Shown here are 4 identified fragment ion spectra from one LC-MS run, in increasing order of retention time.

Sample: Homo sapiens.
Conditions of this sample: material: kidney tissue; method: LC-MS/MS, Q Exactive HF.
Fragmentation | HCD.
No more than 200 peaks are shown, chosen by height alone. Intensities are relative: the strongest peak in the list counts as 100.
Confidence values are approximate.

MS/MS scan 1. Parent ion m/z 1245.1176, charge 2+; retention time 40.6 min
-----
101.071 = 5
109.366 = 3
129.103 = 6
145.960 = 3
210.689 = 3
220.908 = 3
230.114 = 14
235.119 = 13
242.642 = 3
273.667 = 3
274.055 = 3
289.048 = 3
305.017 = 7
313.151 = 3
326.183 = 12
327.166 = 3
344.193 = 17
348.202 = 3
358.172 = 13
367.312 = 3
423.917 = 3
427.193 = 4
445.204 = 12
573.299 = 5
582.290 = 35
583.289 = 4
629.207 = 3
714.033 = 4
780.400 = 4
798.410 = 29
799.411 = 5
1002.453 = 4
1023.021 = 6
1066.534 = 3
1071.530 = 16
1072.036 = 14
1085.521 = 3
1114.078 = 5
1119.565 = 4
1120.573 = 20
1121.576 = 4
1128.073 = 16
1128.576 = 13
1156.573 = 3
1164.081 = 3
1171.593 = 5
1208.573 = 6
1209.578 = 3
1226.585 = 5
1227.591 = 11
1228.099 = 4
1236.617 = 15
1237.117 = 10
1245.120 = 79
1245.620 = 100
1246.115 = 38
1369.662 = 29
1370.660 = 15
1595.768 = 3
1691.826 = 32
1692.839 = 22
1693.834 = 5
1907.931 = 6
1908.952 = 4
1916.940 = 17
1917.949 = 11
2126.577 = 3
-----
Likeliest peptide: TQQSKPQPPQPSTGSLTGSPHLSE
Est. probability: 90%
Chemical formula: C105H169N31O39
Precursor neutral mass: 2488.221 Da
Assignments: 582.290 (y5), 1369.662 (y14), 1691.826 (y17), 1916.940 (y19), 1023.021 (y20++), 1066.534 (y21++), 230.114 (b2), 358.172 (b3), 445.204 (b4), 573.299 (b5), 798.410 (b7), 1120.573 (b10), 1907.931 (b19), 1071.530 (b21++), 1128.073 (b22++), 1171.593 (b23++), 427.193 (b4-H2O), 780.400 (b7-H2O), 1119.565 (b22-NH3++), 1236.617 (precursor-NH3++), 1245.120 (precursor++), 235.119 (internal-PH), 313.151 (internal-QPS), 326.183 (internal-QSK-H2O), 344.193 (internal-QSK), 348.202 (internal-PHL), 101.071 (immonium Q), 583.289 (y5 isotope), 799.411 (b7 isotope), 1072.036 (b21++ isotope), 1121.576 (b10 isotope), 1128.576 (b22++ isotope), 1237.117 (precursor-NH3++ isotope), 1245.620 (precursor++ isotope), 1246.115 (precursor++ 2nd isotope), 1370.660 (y14 isotope), 1692.839 (y17 isotope), 1693.834 (y17 2nd isotope), 1917.949 (y19 isotope)

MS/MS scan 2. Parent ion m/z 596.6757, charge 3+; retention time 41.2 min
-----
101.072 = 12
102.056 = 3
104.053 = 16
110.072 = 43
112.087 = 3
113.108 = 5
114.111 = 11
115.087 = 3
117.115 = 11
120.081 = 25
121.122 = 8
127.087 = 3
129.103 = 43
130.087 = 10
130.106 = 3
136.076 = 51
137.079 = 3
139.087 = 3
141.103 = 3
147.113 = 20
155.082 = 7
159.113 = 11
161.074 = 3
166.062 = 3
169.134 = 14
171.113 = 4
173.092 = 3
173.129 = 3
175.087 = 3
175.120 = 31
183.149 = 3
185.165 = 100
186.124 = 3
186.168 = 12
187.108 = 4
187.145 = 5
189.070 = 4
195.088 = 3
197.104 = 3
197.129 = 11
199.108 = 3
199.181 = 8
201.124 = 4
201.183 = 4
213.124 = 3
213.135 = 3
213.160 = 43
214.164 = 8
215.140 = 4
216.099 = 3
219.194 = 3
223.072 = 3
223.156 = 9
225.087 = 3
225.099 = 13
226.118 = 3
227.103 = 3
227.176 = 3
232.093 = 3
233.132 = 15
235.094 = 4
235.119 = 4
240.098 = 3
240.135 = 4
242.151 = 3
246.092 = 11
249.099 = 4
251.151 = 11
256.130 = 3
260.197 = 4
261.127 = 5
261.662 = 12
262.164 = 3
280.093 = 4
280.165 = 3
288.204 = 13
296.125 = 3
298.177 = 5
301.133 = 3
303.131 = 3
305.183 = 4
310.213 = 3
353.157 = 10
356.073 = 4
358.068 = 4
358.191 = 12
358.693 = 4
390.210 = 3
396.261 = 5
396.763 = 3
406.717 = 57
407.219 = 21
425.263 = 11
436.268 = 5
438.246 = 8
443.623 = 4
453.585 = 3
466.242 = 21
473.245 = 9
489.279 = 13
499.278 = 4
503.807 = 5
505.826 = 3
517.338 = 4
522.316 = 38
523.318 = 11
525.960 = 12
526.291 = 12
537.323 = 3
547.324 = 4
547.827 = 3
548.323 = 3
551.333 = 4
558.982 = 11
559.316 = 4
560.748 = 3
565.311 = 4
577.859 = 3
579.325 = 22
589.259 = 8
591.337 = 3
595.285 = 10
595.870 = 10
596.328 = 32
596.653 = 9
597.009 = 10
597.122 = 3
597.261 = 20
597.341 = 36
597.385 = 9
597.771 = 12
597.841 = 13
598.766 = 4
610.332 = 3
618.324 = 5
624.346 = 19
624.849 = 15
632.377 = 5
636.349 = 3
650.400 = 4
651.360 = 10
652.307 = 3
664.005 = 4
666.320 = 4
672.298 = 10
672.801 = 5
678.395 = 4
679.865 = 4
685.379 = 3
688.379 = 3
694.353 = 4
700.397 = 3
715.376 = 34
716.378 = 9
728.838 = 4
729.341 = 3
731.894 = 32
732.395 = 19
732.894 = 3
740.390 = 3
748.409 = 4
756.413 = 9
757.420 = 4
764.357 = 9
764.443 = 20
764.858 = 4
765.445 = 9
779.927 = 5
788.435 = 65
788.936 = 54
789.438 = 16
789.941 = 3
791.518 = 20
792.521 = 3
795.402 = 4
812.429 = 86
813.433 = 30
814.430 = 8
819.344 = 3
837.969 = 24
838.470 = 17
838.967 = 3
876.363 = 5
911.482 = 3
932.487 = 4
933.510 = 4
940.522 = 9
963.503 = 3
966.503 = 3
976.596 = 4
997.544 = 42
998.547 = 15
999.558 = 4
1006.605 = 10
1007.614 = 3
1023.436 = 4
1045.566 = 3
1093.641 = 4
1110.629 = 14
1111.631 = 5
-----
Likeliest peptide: IVLSQHLGKPPEVTNR
Est. probability: 99%
Chemical formula: C79H134N24O23
Precursor neutral mass: 1787.005 Da
Assignments: 175.120 (y1), 390.210 (y3), 489.279 (y4), 618.324 (y5), 715.376 (y6), 358.191 (y6++), 812.429 (y7), 406.717 (y7++), 940.522 (y8), 997.544 (y9), 499.278 (y9++), 1110.629 (y10), 624.346 (y11++), 688.379 (y12++), 731.894 (y13++), 788.435 (y14++), 525.960 (y14+++), 837.969 (y15++), 558.982 (y15+++), 213.160 (b2), 678.395 (b6), 976.596 (b9), 537.323 (b10++), 795.402 (y7-NH3), 679.865 (y12-NH3++), 779.927 (y14-NH3++), 185.165 (a2), 650.400 (a6), 171.113 (internal-LG), 173.129 (internal-LS-CO), 186.124 (internal-GK), 199.108 (internal-PE-CO), 201.124 (internal-LS), 216.099 (internal-SQ), 223.156 (internal-HL-CO), 227.103 (internal-PE), 251.151 (internal-HL), 353.157 (internal-SQH), 396.261 (internal-LGKP), 436.268 (internal-HLGK), 466.242 (internal-LSQH), 101.072 (immonium Q), 102.056 (immonium E), 110.072 (immonium H), 112.087 (immonium R-NH3), 186.168 (a2 isotope), 214.164 (b2 isotope), 358.693 (y6++ isotope), 407.219 (y7++ isotope), 526.291 (y14+++ isotope), 559.316 (y15+++ isotope), 624.849 (y11++ isotope), 716.378 (y6 isotope), 732.395 (y13++ isotope), 732.894 (y13++ 2nd isotope), 788.936 (y14++ isotope), 789.438 (y14++ 2nd isotope), 789.941 (y14++ 3rd isotope), 813.433 (y7 isotope), 814.430 (y7 2nd isotope), 838.470 (y15++ isotope), 838.967 (y15++ 2nd isotope), 998.547 (y9 isotope), 999.558 (y9 2nd isotope), 1111.631 (y10 isotope)

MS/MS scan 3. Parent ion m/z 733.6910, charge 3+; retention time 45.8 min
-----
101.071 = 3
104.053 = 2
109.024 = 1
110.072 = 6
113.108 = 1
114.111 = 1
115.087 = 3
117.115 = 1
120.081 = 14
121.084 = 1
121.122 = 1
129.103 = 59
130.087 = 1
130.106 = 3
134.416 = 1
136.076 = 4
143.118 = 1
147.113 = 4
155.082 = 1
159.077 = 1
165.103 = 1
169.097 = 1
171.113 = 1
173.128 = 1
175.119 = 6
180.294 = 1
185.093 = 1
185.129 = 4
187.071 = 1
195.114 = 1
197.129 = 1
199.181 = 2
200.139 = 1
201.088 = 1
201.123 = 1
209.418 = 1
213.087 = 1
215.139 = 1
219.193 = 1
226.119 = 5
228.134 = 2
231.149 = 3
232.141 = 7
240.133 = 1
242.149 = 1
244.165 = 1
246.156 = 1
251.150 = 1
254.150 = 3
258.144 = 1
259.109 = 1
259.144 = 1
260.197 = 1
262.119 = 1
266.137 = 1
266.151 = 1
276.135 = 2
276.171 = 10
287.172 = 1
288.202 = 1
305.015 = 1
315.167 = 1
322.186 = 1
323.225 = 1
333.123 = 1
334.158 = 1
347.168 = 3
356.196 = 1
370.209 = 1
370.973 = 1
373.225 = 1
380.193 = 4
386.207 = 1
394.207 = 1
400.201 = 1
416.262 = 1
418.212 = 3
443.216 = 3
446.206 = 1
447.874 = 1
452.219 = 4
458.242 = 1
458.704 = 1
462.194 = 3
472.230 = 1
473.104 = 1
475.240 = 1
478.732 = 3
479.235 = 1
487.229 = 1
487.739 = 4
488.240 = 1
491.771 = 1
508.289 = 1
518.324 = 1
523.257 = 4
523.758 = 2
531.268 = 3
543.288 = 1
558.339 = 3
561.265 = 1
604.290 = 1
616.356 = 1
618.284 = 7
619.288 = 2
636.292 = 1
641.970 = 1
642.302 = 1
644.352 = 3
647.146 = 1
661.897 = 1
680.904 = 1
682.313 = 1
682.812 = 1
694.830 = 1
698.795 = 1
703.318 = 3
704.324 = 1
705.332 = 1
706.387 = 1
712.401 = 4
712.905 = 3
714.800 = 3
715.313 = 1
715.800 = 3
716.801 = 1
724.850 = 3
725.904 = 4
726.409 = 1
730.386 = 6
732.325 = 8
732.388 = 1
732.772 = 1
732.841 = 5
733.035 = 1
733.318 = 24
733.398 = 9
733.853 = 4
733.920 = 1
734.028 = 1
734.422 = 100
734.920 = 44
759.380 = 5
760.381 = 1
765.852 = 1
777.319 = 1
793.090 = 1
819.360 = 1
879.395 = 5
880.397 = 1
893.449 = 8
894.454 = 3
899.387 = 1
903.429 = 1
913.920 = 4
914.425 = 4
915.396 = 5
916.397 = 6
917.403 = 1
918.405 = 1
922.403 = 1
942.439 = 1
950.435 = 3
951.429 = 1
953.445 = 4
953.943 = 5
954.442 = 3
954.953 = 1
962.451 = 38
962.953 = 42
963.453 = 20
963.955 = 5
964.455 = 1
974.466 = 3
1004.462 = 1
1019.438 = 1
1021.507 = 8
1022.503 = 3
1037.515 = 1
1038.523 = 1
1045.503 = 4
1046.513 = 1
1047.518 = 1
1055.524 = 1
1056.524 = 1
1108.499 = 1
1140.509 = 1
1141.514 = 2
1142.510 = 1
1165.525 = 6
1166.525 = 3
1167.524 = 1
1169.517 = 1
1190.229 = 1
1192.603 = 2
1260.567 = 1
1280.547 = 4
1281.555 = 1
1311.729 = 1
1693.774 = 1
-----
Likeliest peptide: FKPPAQHLN(+0.98)GSAAFNGVDDGR
Est. probability: 99%
Chemical formula: C96H143N29O31
Precursor neutral mass: 2198.051 Da
Assignments: 175.119 (y1), 232.141 (y2), 347.168 (y3), 462.194 (y4), 561.265 (y5), 618.284 (y6), 879.395 (y8), 950.435 (y9), 1108.499 (y11), 1165.525 (y12), 1280.547 (y13), 765.852 (y15++), 913.920 (y18++), 962.451 (y19++), 641.970 (y19+++), 276.171 (b2), 373.225 (b3), 953.445 (y19-H2O++), 953.943 (y19-NH3++), 259.144 (b2-NH3), 356.196 (b3-NH3), 266.151 (internal-PPA), 394.207 (internal-PPAQ), 418.212 (internal-FNGV), 531.268 (internal-PPAQH), 644.352 (internal-PPAQHL), 101.071 (immonium Q), 110.072 (immonium H), 120.081 (immonium F), 121.084 (immonium F isotope), 619.288 (y6 isotope), 642.302 (y19+++ isotope), 880.397 (y8 isotope), 914.425 (y18++ isotope), 954.442 (y19-NH3++ isotope), 962.953 (y19++ isotope), 963.453 (y19++ 2nd isotope), 963.955 (y19++ 3rd isotope), 1166.525 (y12 isotope), 1167.524 (y12 2nd isotope), 1281.555 (y13 isotope)

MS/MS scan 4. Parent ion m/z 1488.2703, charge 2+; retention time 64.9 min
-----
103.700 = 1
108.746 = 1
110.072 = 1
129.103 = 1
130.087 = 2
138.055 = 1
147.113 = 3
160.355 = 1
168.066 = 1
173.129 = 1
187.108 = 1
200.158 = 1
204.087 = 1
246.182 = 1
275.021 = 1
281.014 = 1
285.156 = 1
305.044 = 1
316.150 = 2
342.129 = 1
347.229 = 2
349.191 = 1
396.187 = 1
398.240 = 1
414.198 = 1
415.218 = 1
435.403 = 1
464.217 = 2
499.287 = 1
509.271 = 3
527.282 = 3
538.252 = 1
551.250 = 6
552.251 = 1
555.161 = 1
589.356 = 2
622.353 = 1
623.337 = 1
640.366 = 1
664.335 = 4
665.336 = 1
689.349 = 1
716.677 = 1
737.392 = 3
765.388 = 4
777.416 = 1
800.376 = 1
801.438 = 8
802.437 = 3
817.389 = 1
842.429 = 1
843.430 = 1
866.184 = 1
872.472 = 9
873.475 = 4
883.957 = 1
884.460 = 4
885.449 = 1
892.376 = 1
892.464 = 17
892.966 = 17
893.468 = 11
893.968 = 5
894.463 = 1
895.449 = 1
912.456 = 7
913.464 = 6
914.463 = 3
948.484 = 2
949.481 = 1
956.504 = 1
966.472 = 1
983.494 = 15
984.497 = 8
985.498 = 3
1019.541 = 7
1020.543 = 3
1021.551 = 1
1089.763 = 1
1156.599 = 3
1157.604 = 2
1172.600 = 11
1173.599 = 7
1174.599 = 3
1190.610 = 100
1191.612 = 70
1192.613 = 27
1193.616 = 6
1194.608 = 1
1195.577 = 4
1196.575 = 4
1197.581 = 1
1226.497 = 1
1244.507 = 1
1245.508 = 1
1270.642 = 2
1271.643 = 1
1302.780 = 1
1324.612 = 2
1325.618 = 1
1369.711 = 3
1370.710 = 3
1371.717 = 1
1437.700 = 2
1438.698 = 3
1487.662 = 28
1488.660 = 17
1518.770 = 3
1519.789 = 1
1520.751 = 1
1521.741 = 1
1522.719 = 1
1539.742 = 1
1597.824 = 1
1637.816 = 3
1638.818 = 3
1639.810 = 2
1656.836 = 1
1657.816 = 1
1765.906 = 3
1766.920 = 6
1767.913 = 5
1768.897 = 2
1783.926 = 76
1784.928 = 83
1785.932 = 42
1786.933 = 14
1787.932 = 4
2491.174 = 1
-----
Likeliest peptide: IRHTADRWRVSLDVNHFAPDELTVK
Est. probability: 90%
Chemical formula: C132H207N41O38
Precursor neutral mass: 2974.526 Da
Assignments: 147.113 (y1), 246.182 (y2), 347.229 (y3), 589.356 (y5), 801.438 (y7), 872.472 (y8), 1019.541 (y9), 1156.599 (y10), 1270.642 (y11), 1369.711 (y12), 1597.824 (y14), 1783.926 (y16), 892.464 (y16++), 129.103 (y1-H2O), 130.087 (y1-NH3), 1765.906 (y16-H2O), 883.957 (y16-NH3++), 1190.610 (y20-NH3++), 187.108 (internal-VS), 316.150 (internal-SLD), 342.129 (internal-PDE), 415.218 (internal-VSLD), 499.287 (internal-RWR), 110.072 (immonium H), 802.437 (y7 isotope), 873.475 (y8 isotope), 892.966 (y16++ isotope), 893.468 (y16++ 2nd isotope), 893.968 (y16++ 3rd isotope), 1020.543 (y9 isotope), 1021.551 (y9 2nd isotope), 1157.604 (y10 isotope), 1271.643 (y11 isotope), 1370.710 (y12 isotope), 1371.717 (y12 2nd isotope), 1766.920 (y16-H2O isotope), 1767.913 (y16-H2O 2nd isotope), 1784.928 (y16 isotope), 1785.932 (y16 2nd isotope), 1786.933 (y16 3rd isotope)